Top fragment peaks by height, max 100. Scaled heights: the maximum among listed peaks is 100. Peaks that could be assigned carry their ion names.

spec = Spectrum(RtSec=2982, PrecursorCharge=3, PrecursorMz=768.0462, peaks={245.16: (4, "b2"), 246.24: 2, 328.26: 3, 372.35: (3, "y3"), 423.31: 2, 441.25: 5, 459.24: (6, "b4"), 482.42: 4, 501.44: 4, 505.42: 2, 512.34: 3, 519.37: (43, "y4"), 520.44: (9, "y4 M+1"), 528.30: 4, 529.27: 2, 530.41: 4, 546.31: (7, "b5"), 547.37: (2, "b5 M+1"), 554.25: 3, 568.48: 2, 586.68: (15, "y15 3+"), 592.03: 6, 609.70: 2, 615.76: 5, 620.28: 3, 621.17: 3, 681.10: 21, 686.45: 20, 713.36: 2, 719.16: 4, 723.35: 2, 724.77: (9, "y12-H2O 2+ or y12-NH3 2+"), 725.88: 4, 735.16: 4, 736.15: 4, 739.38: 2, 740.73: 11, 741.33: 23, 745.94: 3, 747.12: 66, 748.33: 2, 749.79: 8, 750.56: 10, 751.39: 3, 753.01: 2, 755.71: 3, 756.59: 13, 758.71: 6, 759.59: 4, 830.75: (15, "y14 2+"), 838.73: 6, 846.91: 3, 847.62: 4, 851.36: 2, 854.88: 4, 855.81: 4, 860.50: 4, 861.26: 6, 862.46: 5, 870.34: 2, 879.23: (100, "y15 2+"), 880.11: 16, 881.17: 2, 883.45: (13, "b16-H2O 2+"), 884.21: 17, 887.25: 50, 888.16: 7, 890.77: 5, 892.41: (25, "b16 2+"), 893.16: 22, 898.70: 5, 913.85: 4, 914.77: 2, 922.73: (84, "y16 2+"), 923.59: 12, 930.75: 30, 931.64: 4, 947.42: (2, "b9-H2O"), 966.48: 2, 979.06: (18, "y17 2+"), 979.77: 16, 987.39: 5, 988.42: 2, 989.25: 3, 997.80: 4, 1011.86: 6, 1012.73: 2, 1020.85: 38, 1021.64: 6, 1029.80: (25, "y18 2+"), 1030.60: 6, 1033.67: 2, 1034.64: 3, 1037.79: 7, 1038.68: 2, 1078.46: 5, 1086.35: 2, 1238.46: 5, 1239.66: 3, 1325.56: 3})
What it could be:
1. M[Oxidation]PTLSPPPQSLM[Oxidation]KPMDFPQK (85%)
2. M[Oxidation]PTLSPPPQSLMKPM[Oxidation]DFPQK (15%)
Too few site-determining ions to place the modification firmly.
Modifications: oxidation on M1 and oxidation on M12; Chemical formula: C102H164N24O30S3; Monoisotopic mass: 2301.1207 Da; Error: -1.7 ppm; Share of listed intensity explained: 38%; Neutral mass: 2301.117 Da

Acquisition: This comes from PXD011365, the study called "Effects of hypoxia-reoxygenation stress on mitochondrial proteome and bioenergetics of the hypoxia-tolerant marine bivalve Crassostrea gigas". The sample was taken from Magallana gigas. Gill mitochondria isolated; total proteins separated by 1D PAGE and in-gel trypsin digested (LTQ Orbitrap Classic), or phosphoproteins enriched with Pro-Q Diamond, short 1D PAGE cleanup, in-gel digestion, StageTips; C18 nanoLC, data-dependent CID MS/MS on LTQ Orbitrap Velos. Experimental condition: material: gill mitochondria. The digest was prepared with trypsin. Fragmentation was done with CID. Fragment tolerance: 0.5 m/z.